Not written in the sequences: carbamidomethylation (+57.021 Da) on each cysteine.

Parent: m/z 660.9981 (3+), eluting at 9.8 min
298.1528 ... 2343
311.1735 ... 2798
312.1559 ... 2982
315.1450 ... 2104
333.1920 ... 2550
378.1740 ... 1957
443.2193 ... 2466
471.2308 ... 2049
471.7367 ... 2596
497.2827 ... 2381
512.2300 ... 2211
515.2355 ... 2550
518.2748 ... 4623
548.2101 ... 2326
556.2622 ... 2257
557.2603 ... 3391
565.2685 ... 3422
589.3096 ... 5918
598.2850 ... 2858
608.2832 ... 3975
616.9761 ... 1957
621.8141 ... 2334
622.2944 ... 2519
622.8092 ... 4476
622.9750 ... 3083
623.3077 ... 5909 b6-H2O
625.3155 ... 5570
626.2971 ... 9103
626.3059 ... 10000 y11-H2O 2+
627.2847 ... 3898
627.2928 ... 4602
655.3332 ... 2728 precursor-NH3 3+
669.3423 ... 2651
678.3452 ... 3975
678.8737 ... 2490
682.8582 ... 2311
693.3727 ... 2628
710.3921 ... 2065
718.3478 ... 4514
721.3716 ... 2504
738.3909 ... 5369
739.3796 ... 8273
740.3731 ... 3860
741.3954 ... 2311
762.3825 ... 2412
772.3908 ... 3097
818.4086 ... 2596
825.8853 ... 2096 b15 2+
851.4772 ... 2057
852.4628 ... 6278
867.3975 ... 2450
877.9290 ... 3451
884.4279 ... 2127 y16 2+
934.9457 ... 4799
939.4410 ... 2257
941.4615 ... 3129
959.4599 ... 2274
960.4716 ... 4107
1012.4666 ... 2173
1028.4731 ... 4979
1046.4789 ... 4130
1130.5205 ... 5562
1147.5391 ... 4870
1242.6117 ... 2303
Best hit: NVQDAIADAEQRGEH(ox)ALK
Confidence: unlikely, 30%
Also possible: none of these, likely, 70%

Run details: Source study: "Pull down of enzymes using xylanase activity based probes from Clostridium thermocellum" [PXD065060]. The sample was taken from Acetivibrio thermocellus DSM 2360. Conditions of this sample: strain: DSM 2360; material: secretome; medium: MTC medium with cellobiose. The proteins underwent trypsin digestion. The instrument was timsTOF HT.